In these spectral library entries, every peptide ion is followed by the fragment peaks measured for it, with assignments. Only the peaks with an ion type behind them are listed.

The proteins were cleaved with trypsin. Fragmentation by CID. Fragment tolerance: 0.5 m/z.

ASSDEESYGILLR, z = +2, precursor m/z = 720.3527
peak 288.32 I=20 (y2)
peak 401.34 I=64 (y3)
peak 467.18 I=32 (y8-H2O^2 or y8-NH3^2)
peak 514.38 I=11 (y4)
peak 571.40 I=43 (y5)
peak 601.37 I=7 (b6-H2O)
peak 706.13 I=10 (b7)
peak 711.13 I=100 (precursor-H2O^2)
peak 734.60 I=12 (y6)
peak 821.47 I=29 (y7)
peak 851.17 I=10 (b8-H2O)
peak 869.41 I=11 (b8)
peak 950.48 I=13 (y8)
peak 1039.25 I=49 (b10)
peak 1079.42 I=19 (y9)
peak 1152.41 I=18 (b11)
Confidence in the match: 99%

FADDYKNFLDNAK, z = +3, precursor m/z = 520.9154
peak 191.13 I=5 (a2)
peak 219.05 I=9 (b2)
peak 447.30 I=4 (y4)
peak 448.32 I=1 (y4 iso1)
peak 449.16 I=4 (b4)
peak 556.94 I=21 (y9^2)
peak 560.34 I=6 (y5)
peak 561.47 I=1 (y5 iso1)
peak 614.50 I=6 (y10^2)
peak 672.02 I=100 (y11^2)
peak 707.55 I=31 (y12^2 or y6)
Confidence in the match: 99%

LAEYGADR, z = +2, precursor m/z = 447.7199
peak 157.15 I=10 (a2 or y1-H2O)
peak 175.22 I=3 (y1)
peak 185.10 I=24 (b2)
peak 290.15 I=6 (y2)
peak 314.20 I=19 (b3)
peak 355.61 I=8 (y6^2)
peak 361.24 I=8 (y3)
peak 418.25 I=37 (y4)
peak 438.79 I=26 (precursor-H2O^2)
peak 477.21 I=13 (b4)
peak 534.34 I=3 (b5)
peak 581.32 I=62 (y5)
peak 605.40 I=2 (b6)
peak 710.39 I=100 (y6)
peak 711.45 I=2 (y6 iso1)
peak 781.45 I=16 (y7)
Confidence in the match: 99%

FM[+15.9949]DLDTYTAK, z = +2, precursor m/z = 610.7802
peak 218.26 I=11 (y2)
peak 267.12 I=8 (a2)
peak 295.09 I=18 (b2)
peak 319.18 I=3 (y3)
peak 410.04 I=14 (b3)
peak 465.15 I=13 (y4-NH3)
peak 482.20 I=7 (y4)
peak 495.21 I=7 (a4)
peak 523.18 I=11 (b4)
peak 537.27 I=16 (y9^2)
peak 583.35 I=19 (y5)
peak 601.56 I=68 (precursor-H2O^2)
peak 638.35 I=11 (b5)
peak 698.33 I=27 (y6)
peak 811.42 I=15 (y7)
peak 812.53 I=2 (y7 iso1)
peak 926.37 I=100 (y8)
peak 927.53 I=8 (y8 iso1)
peak 1073.49 I=7 (y9)
Confidence in the match: 99%